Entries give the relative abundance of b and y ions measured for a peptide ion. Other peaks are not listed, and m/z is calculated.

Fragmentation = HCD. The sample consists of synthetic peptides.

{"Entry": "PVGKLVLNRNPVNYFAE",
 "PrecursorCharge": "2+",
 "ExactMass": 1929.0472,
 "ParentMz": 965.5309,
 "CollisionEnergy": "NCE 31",
 "ions": [[148.06,0.17,"y1"],[197.13,0.60,"b2"],[219.10,0.21,"y2"],[254.15,0.33,"b3"],[366.17,0.28,"y3"],[382.24,0.79,"b4"],[495.33,0.70,"b5"],[529.23,0.14,"y4"],[546.34,0.33,"b10++"],[594.40,0.59,"b6"],[594.86,0.21,"b11++"],[643.27,0.08,"y5"],[644.40,0.38,"b12++"],[701.42,1.00,"b13++"],[707.48,0.27,"b7"],[782.95,0.95,"b14++"],[821.52,0.07,"b8"],[838.96,0.04,"y14++"],[839.39,0.22,"y7"],[856.49,0.64,"b15++"],[867.47,0.13,"y15++"],[892.00,0.40,"b16++"],[917.00,0.03,"y16++"],[953.44,0.03,"y8"],[977.63,0.18,"b9"],[1091.67,0.48,"b10"],[1109.54,0.13,"y9"],[1188.72,0.05,"b11"],[1223.58,0.35,"y10"],[1287.79,0.35,"b12"],[1336.66,0.48,"y11"],[1401.83,0.22,"b13"],[1435.73,0.40,"y12"],[1548.82,0.34,"y13"],[1564.90,0.08,"b14"],[1733.93,0.08,"y15"]]}

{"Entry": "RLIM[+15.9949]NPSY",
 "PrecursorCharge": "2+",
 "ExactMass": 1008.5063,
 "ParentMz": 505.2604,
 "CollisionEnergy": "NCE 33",
 "ions": [[182.08,0.21,"y1"],[265.66,0.09,"b4++"],[269.11,0.07,"y2"],[270.19,0.03,"b2"],[322.68,0.07,"b5++"],[366.17,0.16,"y3"],[383.28,0.16,"b3"],[414.72,0.01,"b7++"],[530.31,0.26,"b4"],[644.35,1.00,"b5"],[828.44,0.10,"b7"]]}

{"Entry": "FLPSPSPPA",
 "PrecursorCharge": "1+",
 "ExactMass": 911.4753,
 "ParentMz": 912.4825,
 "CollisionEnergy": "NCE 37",
 "ions": [[187.11,0.29,"y2"],[261.16,0.03,"b2"],[284.16,1.00,"y3"],[371.19,0.03,"y4"],[468.25,0.04,"y5"],[555.28,0.01,"y6"],[652.33,0.02,"y7"]]}

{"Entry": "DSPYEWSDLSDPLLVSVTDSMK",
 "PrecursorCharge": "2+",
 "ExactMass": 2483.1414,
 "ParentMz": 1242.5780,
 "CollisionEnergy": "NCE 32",
 "ions": [[147.11,0.06,"y1"],[278.15,0.12,"y2"],[300.12,0.08,"b3"],[365.19,0.16,"y3"],[463.18,0.12,"b4"],[480.21,0.10,"y4"],[581.26,0.38,"y5"],[592.22,0.34,"b5"],[680.33,0.16,"y6"],[767.36,0.96,"y7"],[778.30,0.38,"b6"],[865.34,0.10,"b7"],[866.43,0.40,"y8"],[979.51,0.26,"y9"],[1092.60,0.06,"y10"],[1093.45,0.22,"b9"],[1141.55,0.04,"y20++"],[1189.65,1.00,"y11"],[1304.68,0.26,"y12"],[1391.71,0.52,"y13"],[1504.79,0.18,"y14"],[1619.82,0.14,"y15"],[1706.85,0.26,"y16"],[1892.93,0.12,"y17"]]}

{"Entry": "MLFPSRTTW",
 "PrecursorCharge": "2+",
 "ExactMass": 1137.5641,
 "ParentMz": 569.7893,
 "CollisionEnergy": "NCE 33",
 "ions": [[205.10,0.07,"y1"],[245.13,0.37,"b2"],[374.19,0.27,"y6++"],[392.20,0.05,"b3"],[447.73,0.09,"y7++"],[650.33,0.11,"y5"],[747.38,1.00,"y6"],[894.45,0.43,"y7"],[934.48,0.02,"b8"],[1007.53,0.06,"y8"]]}

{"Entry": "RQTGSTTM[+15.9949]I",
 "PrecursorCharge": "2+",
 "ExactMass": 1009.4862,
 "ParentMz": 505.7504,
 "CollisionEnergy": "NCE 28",
 "ions": [[132.10,0.24,"y1"],[279.14,0.82,"y2"],[285.17,0.08,"b2"],[366.69,0.06,"b7++"],[380.18,0.16,"y3"],[386.21,0.07,"b3"],[440.20,0.09,"b8++"],[443.24,0.11,"b4"],[481.23,0.04,"y4"],[530.27,0.16,"b5"],[631.32,0.37,"b6"],[726.33,0.03,"y7"],[732.36,1.00,"b7"],[879.40,0.62,"b8"]]}

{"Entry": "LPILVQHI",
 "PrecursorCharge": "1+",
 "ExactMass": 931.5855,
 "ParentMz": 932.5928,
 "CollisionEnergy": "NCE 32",
 "ions": [[211.14,0.50,"b2"],[269.16,0.60,"y2"],[324.23,1.00,"b3"],[397.22,0.16,"y3"],[437.31,0.48,"b4"],[496.29,0.18,"y4"],[536.38,0.28,"b5"],[609.37,0.17,"y5"],[664.44,0.23,"b6"],[801.50,0.20,"b7"],[819.51,0.14,"y7"]]}

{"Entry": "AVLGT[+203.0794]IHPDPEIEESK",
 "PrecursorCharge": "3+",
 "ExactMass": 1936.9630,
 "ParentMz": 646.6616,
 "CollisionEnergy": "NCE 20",
 "ions": [[171.11,0.31,"b2"],[234.14,0.02,"y2"],[284.20,0.07,"b3"],[647.32,0.13,"y11++"],[799.38,0.04,"y12++"],[827.89,0.35,"y13++"],[831.41,0.07,"y7"],[884.44,1.00,"y14++"],[1043.49,0.06,"y9"],[1180.55,0.02,"y10"]]}

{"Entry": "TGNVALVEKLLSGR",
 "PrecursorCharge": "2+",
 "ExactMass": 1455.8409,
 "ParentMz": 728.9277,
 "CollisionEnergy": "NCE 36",
 "ions": [[159.08,0.12,"b2"],[175.12,0.08,"y1"],[232.14,0.06,"y2"],[273.12,0.69,"b3"],[319.17,0.14,"y3"],[372.19,0.18,"b4"],[432.26,0.18,"y4"],[443.22,0.16,"b5"],[507.82,0.07,"y9++"],[543.34,0.11,"y10++"],[545.34,0.22,"y5"],[556.31,0.07,"b6"],[592.87,0.05,"y11++"],[649.89,0.02,"y12++"],[655.38,0.01,"b7"],[673.44,0.38,"y6"],[678.40,0.02,"y13++"],[802.48,0.64,"y7"],[901.55,0.90,"y8"],[1014.63,0.78,"y9"],[1085.67,1.00,"y10"],[1184.74,0.13,"y11"],[1298.78,0.01,"y12"]]}

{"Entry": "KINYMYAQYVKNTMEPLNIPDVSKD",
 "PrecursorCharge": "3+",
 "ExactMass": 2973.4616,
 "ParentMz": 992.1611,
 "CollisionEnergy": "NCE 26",
 "ions": [[262.14,0.14,"y2"],[349.17,0.14,"y3"],[448.24,0.14,"y4"],[660.32,1.00,"y6"],[758.88,0.14,"b12++"],[850.93,0.29,"y15++"],[874.93,0.29,"b14++"],[939.45,0.57,"b15++"],[1012.49,0.29,"b8"],[1097.58,0.71,"y10"],[1101.54,0.14,"b18++"],[1158.08,0.43,"b19++"],[1163.08,0.14,"y20++"],[1274.62,0.29,"b10"],[1367.15,0.14,"y23++"]]}

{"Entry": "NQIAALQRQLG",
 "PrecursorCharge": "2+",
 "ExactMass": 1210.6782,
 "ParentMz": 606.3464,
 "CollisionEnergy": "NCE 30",
 "ions": [[189.12,0.02,"y2"],[243.11,1.00,"b2"],[356.19,0.38,"b3"],[427.23,0.10,"b4"],[448.26,0.02,"b8++"],[473.28,0.10,"y4"],[498.27,0.06,"b5"],[512.29,0.05,"b9++"],[601.34,0.20,"y5"],[611.35,0.01,"b6"],[714.43,0.25,"y6"],[785.46,0.41,"y7"],[856.50,0.90,"y8"],[895.51,0.03,"b8"],[969.58,0.51,"y9"],[1023.57,0.03,"b9"]]}

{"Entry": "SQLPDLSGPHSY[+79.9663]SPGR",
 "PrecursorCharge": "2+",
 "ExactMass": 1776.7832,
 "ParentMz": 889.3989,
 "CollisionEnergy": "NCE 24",
 "ions": [[216.10,0.21,"b2"],[329.18,0.12,"b3"],[416.23,0.05,"y4"],[541.26,0.03,"b5"],[562.73,0.01,"y10++"],[619.27,0.08,"y11++"],[654.35,0.05,"b6"],[659.25,0.03,"y5"],[725.31,1.00,"y13++"],[741.38,0.05,"b7"],[746.29,0.06,"y6"],[781.85,0.33,"y14++"],[798.40,0.02,"b8"],[980.40,0.06,"y8"],[1032.51,0.04,"b10"],[1037.42,0.13,"y9"],[1119.54,0.02,"b11"],[1124.45,0.12,"y10"],[1237.54,0.07,"y11"],[1352.56,0.02,"y12"],[1362.57,0.01,"b12"],[1449.60,0.23,"b13"]]}